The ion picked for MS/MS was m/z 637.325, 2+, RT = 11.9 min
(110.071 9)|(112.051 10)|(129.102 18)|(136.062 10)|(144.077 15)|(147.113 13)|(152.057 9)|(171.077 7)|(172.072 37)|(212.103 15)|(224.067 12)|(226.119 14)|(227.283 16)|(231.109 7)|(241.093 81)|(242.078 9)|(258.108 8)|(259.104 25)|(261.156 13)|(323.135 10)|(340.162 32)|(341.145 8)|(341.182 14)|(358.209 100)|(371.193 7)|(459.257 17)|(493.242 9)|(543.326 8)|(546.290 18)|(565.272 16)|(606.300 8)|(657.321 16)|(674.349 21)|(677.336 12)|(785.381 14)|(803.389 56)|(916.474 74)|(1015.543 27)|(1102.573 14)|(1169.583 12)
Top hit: NGSVLEQSTPNK
Confidence: 0.99
Mods: none
Share of listed intensity explained: 80%
Bond coverage: 10 of 11
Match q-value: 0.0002
Measured neutral mass: 1272.635 Da
Peptide ends: one end was not made by the enzyme
Labelled peaks: 129.10 y1-18 | 144.08 a2 | 147.11 y1 | 172.07 b2 | 212.10 int PN | 231.11 a3 | 241.09 b3-18 | 242.08 b3-17 | 258.11 int EQ | 259.10 b3 | 261.16 y2 | 340.16 b4-18 | 341.15 b4-17 | 341.18 y3-17 | 358.21 y3 | 371.19 int LEQ | 459.26 y4 | 546.29 y5 | 657.32 y6-17 | 674.35 y6 | 785.38 y7-18 | 803.39 y7 | 916.47 y8 | 1015.54 y9 | 1102.57 y10

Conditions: Proteolysis: trypsin. Note that fragmentation was by HCD.